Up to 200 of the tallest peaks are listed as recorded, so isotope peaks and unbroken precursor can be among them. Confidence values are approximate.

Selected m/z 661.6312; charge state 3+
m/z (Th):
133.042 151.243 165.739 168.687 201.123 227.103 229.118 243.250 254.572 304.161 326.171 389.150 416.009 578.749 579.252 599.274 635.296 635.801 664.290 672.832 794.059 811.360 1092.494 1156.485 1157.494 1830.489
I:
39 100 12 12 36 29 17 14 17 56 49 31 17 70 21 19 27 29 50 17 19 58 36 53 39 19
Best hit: DIC(+57.02)PEVIPTM(+15.99)FSTGDER
Assignment confidence: 0.90
Mods: carbamidomethylation on C3 and oxidation on M10
Formula: C83H131N21O31S2
Error: -2.2 ppm
Intensity explained: 72%
Bonds covered: 7 of 16
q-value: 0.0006
Fragment matches: 304.16 y2 | 664.29 y6 | 811.36 y7 | 1156.49 y10 | 578.75 y10 2+ | 635.30 y11 2+ | 229.12 b2 | 389.15 b3 | 1092.49 y10-CH4SO | 201.12 a2 | 227.10 internal PE | 326.17 internal PEV | 133.04 immonium C(cam) | 579.25 y10 2+ isotope | 635.80 y11 2+ isotope | 1157.49 y10 isotope

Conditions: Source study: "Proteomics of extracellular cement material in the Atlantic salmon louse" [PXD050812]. The sample analysed here came from Lepeophtheirus salmonis. Conditions of this sample: material: cement (egg string material); time: adult female; extract: SDS-PAGE gel band at 100 kDa. The proteins underwent trypsin digestion. For these measurements the instrument was Orbitrap Eclipse and fragmentation was done by HCD.